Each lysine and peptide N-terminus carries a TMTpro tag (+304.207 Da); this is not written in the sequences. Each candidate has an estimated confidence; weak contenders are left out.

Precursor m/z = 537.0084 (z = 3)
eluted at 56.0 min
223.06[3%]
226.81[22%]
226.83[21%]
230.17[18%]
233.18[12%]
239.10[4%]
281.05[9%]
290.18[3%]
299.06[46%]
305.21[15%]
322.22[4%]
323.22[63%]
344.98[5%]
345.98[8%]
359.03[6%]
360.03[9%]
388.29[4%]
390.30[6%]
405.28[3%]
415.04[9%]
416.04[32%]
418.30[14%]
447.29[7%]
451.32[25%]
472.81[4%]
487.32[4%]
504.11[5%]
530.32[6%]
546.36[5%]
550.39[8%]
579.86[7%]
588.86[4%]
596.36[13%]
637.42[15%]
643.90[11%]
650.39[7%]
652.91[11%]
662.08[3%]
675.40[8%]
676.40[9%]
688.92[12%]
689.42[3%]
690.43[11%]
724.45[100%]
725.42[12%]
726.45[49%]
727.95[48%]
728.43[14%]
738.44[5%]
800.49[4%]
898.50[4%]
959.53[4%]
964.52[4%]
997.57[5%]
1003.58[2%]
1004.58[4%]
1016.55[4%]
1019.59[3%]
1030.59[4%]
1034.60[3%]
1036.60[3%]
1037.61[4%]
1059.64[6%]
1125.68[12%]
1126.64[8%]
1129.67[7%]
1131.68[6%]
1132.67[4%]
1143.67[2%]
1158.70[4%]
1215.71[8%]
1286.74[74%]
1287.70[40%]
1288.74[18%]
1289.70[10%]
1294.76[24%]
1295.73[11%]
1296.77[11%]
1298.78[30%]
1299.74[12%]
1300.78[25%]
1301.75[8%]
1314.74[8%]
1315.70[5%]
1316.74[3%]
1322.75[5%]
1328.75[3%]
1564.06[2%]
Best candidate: no peptide assigned

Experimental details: Proteolysis was carried out with trypsin. Tandem mass spectra were obtained on Orbitrap Fusion Lumos.